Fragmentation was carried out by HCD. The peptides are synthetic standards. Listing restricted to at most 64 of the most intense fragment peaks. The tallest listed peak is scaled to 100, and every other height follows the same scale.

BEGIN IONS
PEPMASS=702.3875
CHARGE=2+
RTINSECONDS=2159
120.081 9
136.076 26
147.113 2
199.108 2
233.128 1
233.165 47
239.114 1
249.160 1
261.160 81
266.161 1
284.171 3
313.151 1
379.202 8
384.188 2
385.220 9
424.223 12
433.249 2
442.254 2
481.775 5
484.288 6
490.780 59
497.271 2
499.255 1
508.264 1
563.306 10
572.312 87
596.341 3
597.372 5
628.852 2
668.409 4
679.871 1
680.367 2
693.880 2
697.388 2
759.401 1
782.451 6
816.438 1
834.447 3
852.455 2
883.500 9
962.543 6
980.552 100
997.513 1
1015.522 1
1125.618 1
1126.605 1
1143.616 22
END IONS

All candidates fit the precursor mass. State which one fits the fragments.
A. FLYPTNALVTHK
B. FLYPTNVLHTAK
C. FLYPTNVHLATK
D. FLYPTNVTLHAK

A
b and y ions matched in the spectrum: 16 for A, 12 for B, 12 for C and 12 for D.

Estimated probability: 0.99
Assignments: imm F = 120.081, imm Y = 136.076, y1 = 147.113, internal PT = 199.108, a2 = 233.165, internal TH = 239.114, b2 = 261.160, y2-H2O = 266.161, y2 = 284.171, internal PTN = 313.151, internal PTNA = 384.188, y3 = 385.220, b3 = 424.223, y8-H2O^2+ = 433.249, y8^2+ = 442.254, y9-H2O^2+ = 481.775, y4 = 484.288, y9^2+ = 490.780, internal PTNAL = 497.271, y10-H2O^2+ = 563.306, y10^2+ = 572.312, internal PTNALV = 596.341, y5 = 597.372, y11^2+ = 628.852, y6 = 668.409, precursor-NH3^2+ = 693.880, y7 = 782.451, y8 = 883.500, y9-H2O = 962.543, y9 = 980.552, y10 = 1143.616